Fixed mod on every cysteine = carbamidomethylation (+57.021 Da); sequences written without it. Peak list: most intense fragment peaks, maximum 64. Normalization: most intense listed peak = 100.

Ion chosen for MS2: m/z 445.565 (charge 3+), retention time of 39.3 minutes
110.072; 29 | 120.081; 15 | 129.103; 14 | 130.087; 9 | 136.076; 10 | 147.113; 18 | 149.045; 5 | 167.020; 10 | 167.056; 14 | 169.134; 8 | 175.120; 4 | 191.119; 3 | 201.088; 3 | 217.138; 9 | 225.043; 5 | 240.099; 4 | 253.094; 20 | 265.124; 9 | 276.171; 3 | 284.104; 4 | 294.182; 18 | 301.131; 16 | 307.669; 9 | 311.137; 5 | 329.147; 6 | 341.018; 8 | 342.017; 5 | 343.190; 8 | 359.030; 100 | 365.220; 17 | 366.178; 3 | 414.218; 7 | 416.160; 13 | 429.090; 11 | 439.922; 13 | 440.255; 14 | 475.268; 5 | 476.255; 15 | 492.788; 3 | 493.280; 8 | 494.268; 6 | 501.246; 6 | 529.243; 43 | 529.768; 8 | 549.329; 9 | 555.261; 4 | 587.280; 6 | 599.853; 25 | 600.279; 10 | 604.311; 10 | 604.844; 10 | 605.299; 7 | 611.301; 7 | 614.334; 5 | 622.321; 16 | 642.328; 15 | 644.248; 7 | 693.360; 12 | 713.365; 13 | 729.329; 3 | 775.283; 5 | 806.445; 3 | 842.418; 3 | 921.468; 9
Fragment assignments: 147.113 y1 +K | 294.182 y2 +F | 365.220 y3 +A | 493.280 y4 +Q | 622.321 y5 +Q(+0.98) | 693.360 y6 +A | 806.445 y7 +I | 921.468 y8 +D | 529.768 y9 2+ +H | 611.301 y10 2+ +Y | 414.218 b3 +LYH | 529.243 b4 +D | 265.124 b4 2+ | 642.328 b5 +I | 713.365 b6 +A | 129.103 y1-H2O | 130.087 y1-NH3 | 276.171 y2-H2O | 475.268 y4-H2O | 476.255 y4-NH3 | 605.299 y5-NH3 | 501.246 a4 | 614.334 a5 | 201.088 internal AQ(+0.98) | 253.094 internal HD | 301.131 internal YH | 329.147 internal AQ(+0.98)Q | 366.178 internal HDI | 416.160 internal YHD | 110.072 imm H | 120.081 imm F | 136.076 imm Y
Possible identities:
#1 LYHDIAQ(+0.98)QAFK - 0.95
Elemental formula: C62H91N15O18
Theoretical neutral mass: 1333.6667 Da
Share of listed intensity explained: 53%
Bonds covered: 10 of 10
Protein match: Eukaryotic translation initiation factor 3 subunit A (EIF3A, Q14152)
Location: 173-183
Taxon: Homo sapiens
Stretches of unproven order: none

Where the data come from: The specimen is from Homo sapiens. The peptides come from proteins digested with trypsin. These are HCD spectra.